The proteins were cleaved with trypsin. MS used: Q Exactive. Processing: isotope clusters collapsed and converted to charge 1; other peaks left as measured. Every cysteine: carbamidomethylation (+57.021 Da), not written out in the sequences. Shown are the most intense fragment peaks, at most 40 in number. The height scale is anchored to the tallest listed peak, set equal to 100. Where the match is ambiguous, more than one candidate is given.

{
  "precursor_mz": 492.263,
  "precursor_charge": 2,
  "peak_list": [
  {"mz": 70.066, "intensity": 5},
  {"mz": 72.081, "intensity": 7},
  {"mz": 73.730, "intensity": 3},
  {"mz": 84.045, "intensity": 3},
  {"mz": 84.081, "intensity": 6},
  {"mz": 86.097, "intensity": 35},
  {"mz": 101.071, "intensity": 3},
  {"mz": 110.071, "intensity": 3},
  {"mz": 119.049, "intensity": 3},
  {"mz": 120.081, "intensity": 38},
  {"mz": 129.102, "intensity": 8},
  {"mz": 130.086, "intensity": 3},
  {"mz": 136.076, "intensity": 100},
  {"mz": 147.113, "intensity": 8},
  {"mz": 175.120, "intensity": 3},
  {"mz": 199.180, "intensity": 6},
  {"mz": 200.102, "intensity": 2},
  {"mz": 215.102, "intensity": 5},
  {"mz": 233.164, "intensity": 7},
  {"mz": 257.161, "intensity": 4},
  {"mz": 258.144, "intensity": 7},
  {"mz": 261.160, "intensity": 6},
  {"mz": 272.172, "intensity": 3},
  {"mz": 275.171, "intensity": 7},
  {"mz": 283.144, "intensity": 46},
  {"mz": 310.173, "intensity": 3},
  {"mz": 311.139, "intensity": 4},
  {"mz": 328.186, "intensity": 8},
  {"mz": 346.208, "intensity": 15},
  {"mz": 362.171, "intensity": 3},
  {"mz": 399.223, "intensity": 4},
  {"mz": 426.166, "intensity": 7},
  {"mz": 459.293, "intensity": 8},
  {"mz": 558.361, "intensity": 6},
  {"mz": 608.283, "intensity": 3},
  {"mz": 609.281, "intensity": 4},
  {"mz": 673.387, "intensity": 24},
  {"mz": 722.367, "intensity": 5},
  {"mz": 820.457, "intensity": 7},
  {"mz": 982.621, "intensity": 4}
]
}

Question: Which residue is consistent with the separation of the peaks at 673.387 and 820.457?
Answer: The observed gap, 147.070, agrees with the residue mass of phenylalanine (F), 147.068.

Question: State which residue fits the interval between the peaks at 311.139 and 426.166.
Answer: The gap comes to 115.027. The residue that fits is aspartate (D), residue mass 115.027.

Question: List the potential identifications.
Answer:
1) YFDVIAQK (very high)

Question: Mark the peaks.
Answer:
72.08	imm V
84.05	imm Q-NH3
84.08	imm K-NH3
86.10	imm L/I
101.07	imm Q
120.08	imm F
129.10	y1-H2O
130.09	y1-NH3
136.08	imm Y
147.11	y1
200.10	AQ internal
215.10	DV internal
257.16	y2-H2O
258.14	y2-NH3
275.17	y2
283.14	a2
311.14	b2
328.19	DVI internal
346.21	y3
362.17	FDV internal
399.22	DVIA internal
426.17	b3
459.29	y4
558.36	y5
673.39	y6
820.46	y7

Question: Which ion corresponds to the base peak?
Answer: m/z 136.076 corresponds to imm Y, i.e. the immonium ion of tyrosine.